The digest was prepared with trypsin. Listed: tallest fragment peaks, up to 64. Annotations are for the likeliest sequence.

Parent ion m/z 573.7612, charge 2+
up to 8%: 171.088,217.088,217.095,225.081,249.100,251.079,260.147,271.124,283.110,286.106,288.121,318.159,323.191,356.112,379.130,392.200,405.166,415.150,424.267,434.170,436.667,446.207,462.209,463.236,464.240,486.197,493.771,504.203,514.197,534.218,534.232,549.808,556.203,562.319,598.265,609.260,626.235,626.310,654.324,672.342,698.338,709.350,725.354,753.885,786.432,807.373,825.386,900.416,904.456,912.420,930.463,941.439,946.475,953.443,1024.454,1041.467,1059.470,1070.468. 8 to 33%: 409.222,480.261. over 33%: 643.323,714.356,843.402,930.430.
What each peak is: 286.11 [b3-H2O] | 288.12 [internal-SEA] | 392.20 [y3-NH3] | 409.22 [y3] | 415.15 [b4-H2O] | 463.24 [y4-NH3] | 480.26 [y4] | 504.20 [b5] | 643.32 [y5] | 714.36 [y6] | 825.39 [y7-H2O] | 843.40 [y7] | 912.42 [y8-H2O] | 930.43 [y8] | 1041.47 [y9-H2O] | 1059.47 [y9]
Peptide: SESEAYASFR
Estimated probability: 0.99
Also possible: nothing close
Mods: none
Molecular formula: C49H71N13O19
Share of listed intensity explained: 71%
Backbone bonds with an ion: 7 of 9
Order not fixed by the main ion series: S8-R10